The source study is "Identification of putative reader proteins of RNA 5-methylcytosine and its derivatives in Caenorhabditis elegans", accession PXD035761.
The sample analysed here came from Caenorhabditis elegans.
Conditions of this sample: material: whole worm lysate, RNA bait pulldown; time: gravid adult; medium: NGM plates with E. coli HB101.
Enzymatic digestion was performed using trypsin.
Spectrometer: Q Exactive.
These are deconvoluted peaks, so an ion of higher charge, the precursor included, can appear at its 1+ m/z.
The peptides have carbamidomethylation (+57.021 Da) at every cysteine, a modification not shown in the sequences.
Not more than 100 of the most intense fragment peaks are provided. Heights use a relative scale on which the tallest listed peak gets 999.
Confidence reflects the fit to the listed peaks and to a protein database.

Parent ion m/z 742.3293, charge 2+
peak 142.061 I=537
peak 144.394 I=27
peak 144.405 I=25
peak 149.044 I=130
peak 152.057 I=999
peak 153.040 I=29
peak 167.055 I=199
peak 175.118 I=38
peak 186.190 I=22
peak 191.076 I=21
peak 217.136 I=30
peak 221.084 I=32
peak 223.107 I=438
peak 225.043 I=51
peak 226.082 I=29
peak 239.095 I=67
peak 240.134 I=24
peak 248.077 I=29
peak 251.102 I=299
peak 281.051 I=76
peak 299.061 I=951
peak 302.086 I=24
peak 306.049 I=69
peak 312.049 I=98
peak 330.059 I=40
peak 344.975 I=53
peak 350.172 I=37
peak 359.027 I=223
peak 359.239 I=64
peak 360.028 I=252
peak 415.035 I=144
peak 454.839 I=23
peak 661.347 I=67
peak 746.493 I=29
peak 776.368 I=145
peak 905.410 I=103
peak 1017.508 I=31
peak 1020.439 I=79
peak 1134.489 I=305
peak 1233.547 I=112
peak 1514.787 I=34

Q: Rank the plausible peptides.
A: SYVNDEDCAAAIR, 99%

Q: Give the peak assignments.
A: 223.107 a2, 1134.489 y10, 251.102 b2, 776.368 y7, 1233.547 y11, 905.410 y8, 1020.439 y9, 661.347 y6, 359.239 y3, 175.118 y1, 350.172 b3

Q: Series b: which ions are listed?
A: b2 and b3.

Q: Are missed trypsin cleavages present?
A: No site was missed.